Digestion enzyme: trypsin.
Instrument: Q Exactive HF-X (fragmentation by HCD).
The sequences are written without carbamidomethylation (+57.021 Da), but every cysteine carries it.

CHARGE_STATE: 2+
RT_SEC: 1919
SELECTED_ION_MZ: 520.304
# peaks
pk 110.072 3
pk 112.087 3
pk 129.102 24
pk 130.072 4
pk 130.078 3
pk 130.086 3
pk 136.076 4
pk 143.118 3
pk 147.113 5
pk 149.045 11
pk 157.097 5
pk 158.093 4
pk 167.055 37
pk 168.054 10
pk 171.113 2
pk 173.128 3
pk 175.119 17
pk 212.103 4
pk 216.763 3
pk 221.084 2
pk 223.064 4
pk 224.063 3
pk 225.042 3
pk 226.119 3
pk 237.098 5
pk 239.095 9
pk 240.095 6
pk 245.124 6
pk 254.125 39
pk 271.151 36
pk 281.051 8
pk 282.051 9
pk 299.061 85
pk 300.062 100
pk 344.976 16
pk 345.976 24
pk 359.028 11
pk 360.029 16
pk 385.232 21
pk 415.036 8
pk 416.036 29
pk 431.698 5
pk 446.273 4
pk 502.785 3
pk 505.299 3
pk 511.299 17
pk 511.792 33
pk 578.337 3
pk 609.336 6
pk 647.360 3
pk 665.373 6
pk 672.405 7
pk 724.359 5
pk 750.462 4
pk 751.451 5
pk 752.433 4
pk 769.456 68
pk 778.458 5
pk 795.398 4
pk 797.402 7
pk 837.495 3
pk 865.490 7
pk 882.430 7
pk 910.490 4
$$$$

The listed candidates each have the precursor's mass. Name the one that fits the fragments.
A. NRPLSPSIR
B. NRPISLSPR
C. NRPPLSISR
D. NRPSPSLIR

Choose C, NRPPLSISR.

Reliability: very high, 99%
Peak labels: 112.087 -> imm. R-17 | 158.093 -> y1-17 | 175.119 -> y1 | 245.124 -> y2-17 | 254.125 -> b2-17 | 271.151 -> b2 | 385.232 -> y7(2+) | 511.299 -> precursor-18(2+) | 511.792 -> precursor-17(2+) | 578.337 -> b5 | 647.360 -> b6-18 | 665.373 -> b6 | 672.405 -> y6 | 750.462 -> a7 | 751.451 -> y7-18 | 752.433 -> y7-17 | 769.456 -> y7 | 778.458 -> b7 | 837.495 -> a8 | 865.490 -> b8